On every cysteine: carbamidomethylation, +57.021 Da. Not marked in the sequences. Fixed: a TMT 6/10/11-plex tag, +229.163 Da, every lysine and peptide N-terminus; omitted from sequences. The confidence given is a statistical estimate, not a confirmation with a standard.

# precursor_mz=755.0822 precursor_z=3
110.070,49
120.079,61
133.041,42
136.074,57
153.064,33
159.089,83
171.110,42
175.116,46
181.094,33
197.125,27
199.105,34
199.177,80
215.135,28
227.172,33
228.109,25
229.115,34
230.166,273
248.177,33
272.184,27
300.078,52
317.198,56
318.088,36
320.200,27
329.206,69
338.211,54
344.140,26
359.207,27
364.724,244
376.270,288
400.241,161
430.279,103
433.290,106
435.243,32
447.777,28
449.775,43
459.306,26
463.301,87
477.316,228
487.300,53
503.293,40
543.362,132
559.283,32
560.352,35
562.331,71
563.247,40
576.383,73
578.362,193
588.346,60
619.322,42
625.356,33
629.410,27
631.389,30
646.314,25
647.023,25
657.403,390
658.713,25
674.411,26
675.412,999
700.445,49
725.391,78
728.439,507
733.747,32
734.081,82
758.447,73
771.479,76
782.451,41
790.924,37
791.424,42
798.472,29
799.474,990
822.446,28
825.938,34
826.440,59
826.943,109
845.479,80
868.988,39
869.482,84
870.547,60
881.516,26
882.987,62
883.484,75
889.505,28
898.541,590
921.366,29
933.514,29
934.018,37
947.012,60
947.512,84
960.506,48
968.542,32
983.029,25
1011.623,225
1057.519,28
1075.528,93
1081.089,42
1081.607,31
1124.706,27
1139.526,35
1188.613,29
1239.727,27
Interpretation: SILNAAVLIDDSM(ox)PTTK
Match confidence: very strong
Mods: oxidation on M13; Elemental formula: C93[13C]8H173N21[15N]2O32S; Precursor error: -13.2 ppm; Explained intensity: 69%; Bonds covered: 15 of 16; Taxon: Mus musculus; Measured neutral mass: 2262.225 Da
Peak labels: 675.412 (y4), 799.474 (b6), 898.541 (b7), 728.439 (b5), 657.403 (b4), 376.270 (y1), 230.166 (tag ion), 477.316 (y2), 1011.623 (b8), 578.362 (y3), 543.362 (b3), 430.279 (b2), 1075.528 (y8-CH4SO), 734.081 (p-CH4SO+++ M+1), 199.177 (int. IL-CO), 845.479 (y6-CH4SO), 771.479 (a6), 758.447 (y5-CH4SO), 329.206 (y4-H2O++), 870.547 (a7), 317.198 (b1), 338.211 (y4++), 300.078 (int. DDS-H2O), 700.445 (a5), 960.506 (y7-CH4SO), 171.110 (int. AV), 782.451 (b6-NH3), 318.088 (int. DDS), 560.352 (y3-H2O), 1139.526 (y8), 229.115 (int. ID), 199.105 (int. PT), 181.094 (int. PT-H2O), 227.172 (int. IL), 733.747 (p-CH4SO+++), 1188.613 (y9-CH4SO), 822.446 (y5), 1239.727 (b10), 1124.706 (b9), 629.410 (a4), 344.140 (int. IDD), 881.516 (b7-NH3), 459.306 (y2-H2O)

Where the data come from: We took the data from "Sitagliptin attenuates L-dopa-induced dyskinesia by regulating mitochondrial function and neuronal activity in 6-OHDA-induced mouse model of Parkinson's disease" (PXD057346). Derived from Mus musculus. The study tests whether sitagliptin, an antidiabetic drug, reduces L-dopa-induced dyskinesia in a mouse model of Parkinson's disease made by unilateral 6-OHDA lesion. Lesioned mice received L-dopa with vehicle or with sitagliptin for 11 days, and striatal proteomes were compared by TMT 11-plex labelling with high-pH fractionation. Striatal proteins digested on S-Trap with trypsin/LysC, TMT 11-plex labelled, pooled, high-pH reversed-phase fractionated into 24 fractions; nanoLC on C18 with Orbitrap Exploris 240 plus FAIMS Pro (CV -45/-60), HCD MS/MS. Sample conditions: run type: fraction series; material: striatum; mixed conditions: vehicle + L-dopa and sitagliptin + L-dopa; fraction: fraction 09. Protease: trypsin. The peptide ions were fragmented by HCD; the mass spectrometer was Orbitrap Exploris 240.